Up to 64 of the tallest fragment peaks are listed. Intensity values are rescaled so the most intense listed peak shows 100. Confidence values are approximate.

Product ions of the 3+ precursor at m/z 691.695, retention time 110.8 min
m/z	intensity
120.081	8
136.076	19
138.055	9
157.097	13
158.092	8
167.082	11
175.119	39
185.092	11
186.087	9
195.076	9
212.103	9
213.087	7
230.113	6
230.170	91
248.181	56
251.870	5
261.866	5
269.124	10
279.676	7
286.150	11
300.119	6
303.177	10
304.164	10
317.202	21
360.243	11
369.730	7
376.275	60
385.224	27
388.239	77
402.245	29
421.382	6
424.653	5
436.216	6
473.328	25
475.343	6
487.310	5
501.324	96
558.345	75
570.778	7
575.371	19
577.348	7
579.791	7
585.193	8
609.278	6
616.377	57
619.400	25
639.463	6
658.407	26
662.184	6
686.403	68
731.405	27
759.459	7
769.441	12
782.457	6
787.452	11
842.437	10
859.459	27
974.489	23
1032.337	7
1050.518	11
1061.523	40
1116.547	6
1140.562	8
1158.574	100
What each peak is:
* 175.119 = y1
* 303.177 = y2
* 402.245 = y3
* 616.377 = y5
* 731.405 = y6
* 859.459 = y7
* 974.489 = y8
* 1061.523 = y9
* 1158.574 = y10
* 579.791 = y10++
* 317.202 = b1
* 388.239 = b2
* 501.324 = b3
* 558.345 = b4
* 686.403 = b5
* 787.452 = b6
* 158.092 = y1-NH3
* 286.150 = y2-NH3
* 842.437 = y7-NH3
* 1140.562 = y10-H2O
* 769.441 = b6-H2O
* 360.243 = a2
* 473.328 = a3
* 658.407 = a5
* 759.459 = a6
* 157.097 = int PS-CO
* 167.082 = int PS-H2O
* 185.092 = int PS
* 186.087 = int GQ
* 212.103 = int QT-H2O
* 230.113 = int QT
* 300.119 = int PSD
* 230.170 = cleaved tag
Assignment: [TMT6plex]-SALGQTQPSDQDTLVQR 0.99
Modifications: a TMT 6/10/11-plex tag on the N-terminus
Formula: C83[13C]4H146N25[15N]O32
Theoretical neutral mass: 2072.0701 Da
Share of listed intensity explained: 72%
Backbone bonds with an ion: 15 of 16
From protein: PDZ and LIM domain protein 5 (PDLIM5, Q96HC4)
Species: Homo sapiens
Measured neutral mass: 2072.063 Da
Stretches of unproven order: T13-L14

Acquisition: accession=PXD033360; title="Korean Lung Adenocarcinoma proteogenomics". The sample material stems from Homo sapiens. Experimental condition: material: lung tissue; clinical group: never-smoker lung adenocarcinoma without EGFR or ALK alteration; extract: tryptic peptides, high-pH reversed-phase fraction, global proteome; fraction: 2. Enzyme: trypsin. MS2 spectra: HCD, acquired on Q Exactive.